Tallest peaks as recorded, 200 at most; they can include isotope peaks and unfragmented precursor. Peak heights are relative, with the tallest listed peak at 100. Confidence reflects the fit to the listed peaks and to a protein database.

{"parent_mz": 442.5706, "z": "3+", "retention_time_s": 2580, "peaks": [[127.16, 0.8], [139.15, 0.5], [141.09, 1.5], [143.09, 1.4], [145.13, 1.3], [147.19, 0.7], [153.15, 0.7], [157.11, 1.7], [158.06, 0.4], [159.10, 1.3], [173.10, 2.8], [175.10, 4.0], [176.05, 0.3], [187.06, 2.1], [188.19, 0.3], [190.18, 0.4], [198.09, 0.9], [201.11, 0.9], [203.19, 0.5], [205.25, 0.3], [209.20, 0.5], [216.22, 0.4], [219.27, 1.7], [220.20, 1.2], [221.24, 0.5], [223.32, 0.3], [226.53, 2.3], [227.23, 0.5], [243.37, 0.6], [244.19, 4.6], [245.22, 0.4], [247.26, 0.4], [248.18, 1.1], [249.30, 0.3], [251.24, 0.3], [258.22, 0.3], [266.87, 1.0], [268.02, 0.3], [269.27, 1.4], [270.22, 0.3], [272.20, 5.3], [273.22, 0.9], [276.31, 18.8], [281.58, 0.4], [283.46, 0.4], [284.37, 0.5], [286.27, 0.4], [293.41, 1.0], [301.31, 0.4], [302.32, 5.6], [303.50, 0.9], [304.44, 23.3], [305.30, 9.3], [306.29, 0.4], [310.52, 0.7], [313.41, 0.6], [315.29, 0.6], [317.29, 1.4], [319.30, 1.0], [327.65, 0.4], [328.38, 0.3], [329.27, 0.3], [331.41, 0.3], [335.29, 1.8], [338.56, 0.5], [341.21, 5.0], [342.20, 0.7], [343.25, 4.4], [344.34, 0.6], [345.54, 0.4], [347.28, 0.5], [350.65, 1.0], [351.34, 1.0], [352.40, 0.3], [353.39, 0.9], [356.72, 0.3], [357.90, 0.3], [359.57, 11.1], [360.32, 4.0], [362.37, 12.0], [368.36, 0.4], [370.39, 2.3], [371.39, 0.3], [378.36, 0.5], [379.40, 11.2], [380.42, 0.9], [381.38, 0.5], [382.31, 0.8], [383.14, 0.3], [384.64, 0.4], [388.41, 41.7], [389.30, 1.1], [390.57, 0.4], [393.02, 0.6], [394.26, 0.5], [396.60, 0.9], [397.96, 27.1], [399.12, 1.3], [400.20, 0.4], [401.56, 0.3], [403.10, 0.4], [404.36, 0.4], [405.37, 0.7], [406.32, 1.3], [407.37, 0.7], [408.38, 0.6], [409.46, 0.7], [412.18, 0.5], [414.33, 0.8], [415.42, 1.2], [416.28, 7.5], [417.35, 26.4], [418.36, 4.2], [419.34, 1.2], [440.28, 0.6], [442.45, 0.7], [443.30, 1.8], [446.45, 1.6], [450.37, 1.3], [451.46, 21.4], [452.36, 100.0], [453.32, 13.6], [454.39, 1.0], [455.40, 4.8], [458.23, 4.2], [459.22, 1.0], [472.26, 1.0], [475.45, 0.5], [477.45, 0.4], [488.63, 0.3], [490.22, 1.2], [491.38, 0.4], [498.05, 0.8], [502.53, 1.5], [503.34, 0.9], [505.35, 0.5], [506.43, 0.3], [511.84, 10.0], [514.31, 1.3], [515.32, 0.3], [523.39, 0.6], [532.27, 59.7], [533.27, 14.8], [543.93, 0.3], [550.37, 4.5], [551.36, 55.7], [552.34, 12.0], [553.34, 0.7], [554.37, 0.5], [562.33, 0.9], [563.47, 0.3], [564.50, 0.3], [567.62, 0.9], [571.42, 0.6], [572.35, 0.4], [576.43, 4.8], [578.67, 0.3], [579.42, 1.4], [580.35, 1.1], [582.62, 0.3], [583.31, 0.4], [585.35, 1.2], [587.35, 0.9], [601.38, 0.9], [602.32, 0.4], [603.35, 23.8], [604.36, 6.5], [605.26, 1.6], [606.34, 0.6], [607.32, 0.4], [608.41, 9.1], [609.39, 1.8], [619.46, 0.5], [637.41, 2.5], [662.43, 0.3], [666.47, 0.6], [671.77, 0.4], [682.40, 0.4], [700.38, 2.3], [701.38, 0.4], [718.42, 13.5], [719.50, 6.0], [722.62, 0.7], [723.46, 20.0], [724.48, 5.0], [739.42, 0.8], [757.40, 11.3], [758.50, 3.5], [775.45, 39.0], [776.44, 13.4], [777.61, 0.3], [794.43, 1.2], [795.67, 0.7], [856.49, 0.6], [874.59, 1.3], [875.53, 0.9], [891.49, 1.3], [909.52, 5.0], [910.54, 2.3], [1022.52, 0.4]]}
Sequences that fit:
#1 [iTRAQ8plex]-FVGDADLER, probability 99%
Modified residues: an iTRAQ 8-plex tag on the N-terminus; Chemical formula: C51[13C]7H92N15[15N]O19; Precursor mass error: -2.3 ppm; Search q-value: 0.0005; Neutral mass: 1324.690 Da; Order not fixed by the main ion series: none
Peak annotations:
- y(1), 175.10
- y(3), 417.35
- y(4), 532.27
- y(5), 603.35
- y(5)^2, 302.32
- y(6), 718.42
- y(6)^2, 359.57
- y(7), 775.45
- y(7)^2, 388.41
- b(1), 452.36
- b(2), 551.36
- b(2)^2, 276.31
- b(3), 608.41
- b(4), 723.46
- b(4)^2, 362.37
- b(5)^2, 397.96
- b(6), 909.52
- b(6)^2, 455.40
- b(7)^2, 511.84
- b(8)^2, 576.43
- y(6)-H2O, 700.38
- y(7)-H2O, 757.40
- y(7)-H2O^2, 379.40
- y(3) M+1, 418.36
- b(1) M+1, 453.32
- y(4) M+1, 533.27
- b(2) M+1, 552.34
- y(5) M+1, 604.36
- b(3) M+1, 609.39
- y(6)-H2O M+1, 701.38
- y(6) M+1, 719.50
- b(4) M+1, 724.48
- y(7)-H2O M+1, 758.50
- y(7) M+1, 776.44
- b(6) M+1, 910.54

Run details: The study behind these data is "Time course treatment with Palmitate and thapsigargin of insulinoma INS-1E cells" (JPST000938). The sample under study is from Rattus rattus. Conditions of this sample: material: INS-1E insulinoma cells; strain: INS-1E. Enzyme used for proteolysis: trypsin. Peptides were fragmented with CID and the spectra were recorded on LTQ Orbitrap Velos. Fragments were measured at unit resolution, so match them within 0.5 m/z.